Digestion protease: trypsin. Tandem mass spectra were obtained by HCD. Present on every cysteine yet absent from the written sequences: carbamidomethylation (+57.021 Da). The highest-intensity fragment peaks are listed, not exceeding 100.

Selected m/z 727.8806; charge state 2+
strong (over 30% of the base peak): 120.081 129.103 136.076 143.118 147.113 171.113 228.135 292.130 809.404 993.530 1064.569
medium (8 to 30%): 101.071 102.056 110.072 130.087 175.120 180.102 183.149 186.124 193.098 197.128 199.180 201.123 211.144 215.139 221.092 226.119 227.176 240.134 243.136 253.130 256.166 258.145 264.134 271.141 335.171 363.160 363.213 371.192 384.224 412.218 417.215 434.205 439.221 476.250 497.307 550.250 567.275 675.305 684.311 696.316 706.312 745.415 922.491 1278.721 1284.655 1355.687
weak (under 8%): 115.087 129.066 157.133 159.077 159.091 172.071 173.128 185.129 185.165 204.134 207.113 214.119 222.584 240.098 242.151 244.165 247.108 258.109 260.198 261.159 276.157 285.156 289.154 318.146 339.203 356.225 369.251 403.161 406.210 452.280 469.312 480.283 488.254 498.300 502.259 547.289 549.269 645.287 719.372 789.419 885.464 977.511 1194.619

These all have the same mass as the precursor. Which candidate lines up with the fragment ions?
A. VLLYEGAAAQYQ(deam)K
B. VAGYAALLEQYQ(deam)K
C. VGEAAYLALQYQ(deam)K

Option B.

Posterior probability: 99%
Peak assignments: y1+ +K = 147.11 | y2+ +Q(deam) = 276.16 | y3+ +Y = 439.22 | y4+ +Q = 567.28 | y5+ +E = 696.32 | y6+ +L = 809.40 | y7+ +L = 922.49 | y8+ +A = 993.53 | y9+ +A = 1064.57 | y11+ +GY = 1284.66 | y12+ +A = 1355.69 | b2+ +VA = 171.11 | b3+ +G = 228.14 | y1-H2O+ = 129.10 | y1-NH3+ = 130.09 | y2-H2O+ = 258.15 | y4-H2O+ = 549.27 | y4-NH3+ = 550.25 | a2+ = 143.12 | parent-NH3++ = 719.37 | int(AAL) = 256.17 | int(AGY) = 292.13 | int(AALL) = 369.25 | int(LEQ) = 371.19 | Imm-Q = 101.07 | Imm-E = 102.06 | Imm-Y = 136.08